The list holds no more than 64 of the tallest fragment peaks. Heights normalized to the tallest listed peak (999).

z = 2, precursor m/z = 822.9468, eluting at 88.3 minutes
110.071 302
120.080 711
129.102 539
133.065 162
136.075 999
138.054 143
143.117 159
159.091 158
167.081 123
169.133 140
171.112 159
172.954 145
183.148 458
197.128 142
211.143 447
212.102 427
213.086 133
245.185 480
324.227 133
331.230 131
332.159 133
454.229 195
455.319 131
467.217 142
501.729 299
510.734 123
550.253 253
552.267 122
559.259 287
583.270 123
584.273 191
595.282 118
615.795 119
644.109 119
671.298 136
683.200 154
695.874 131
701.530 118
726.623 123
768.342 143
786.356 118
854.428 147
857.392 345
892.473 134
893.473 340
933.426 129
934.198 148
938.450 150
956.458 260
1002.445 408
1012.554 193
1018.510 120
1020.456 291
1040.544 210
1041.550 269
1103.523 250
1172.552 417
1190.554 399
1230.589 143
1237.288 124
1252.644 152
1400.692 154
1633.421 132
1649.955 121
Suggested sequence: VAPSFMHSVFSPILL
ID confidence: 90%
PTMs: none
Calculated monoisotopic mass: 1643.8745 Da
Precursor error: +2.7 ppm
Explained intensity: 30%
Stretches of unproven order: V1-A2, P3-S8, P12-I13
Fragment ions: 110.071 is imm(H), 120.080 is imm(F), 143.117 is a2, 171.112 is b2, 245.185 is y2, 324.227 is int(PIL), 332.159 is int(PSF), 455.319 is y4, 552.267 is b10^2, 857.392 is b8, 938.450 is b9-18, 956.458 is b9, 1103.523 is b10, 1172.552 is b11-18, 1190.554 is b11, 1400.692 is b13

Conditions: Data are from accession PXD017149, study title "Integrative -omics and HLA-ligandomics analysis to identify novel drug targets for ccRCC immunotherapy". The analysed material came from Homo sapiens. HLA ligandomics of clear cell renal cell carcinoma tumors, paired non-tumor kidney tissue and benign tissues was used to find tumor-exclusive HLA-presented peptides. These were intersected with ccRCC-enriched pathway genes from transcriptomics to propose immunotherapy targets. Sample details: material: tumor tissue; clinical group: clear cell renal cell carcinoma; extract: HLA class II peptides (Tü39 and L243 immunoprecipitation). The experiment did not involve protease digestion of the sample. Mass spectrometer LTQ Orbitrap, fragmentation HCD.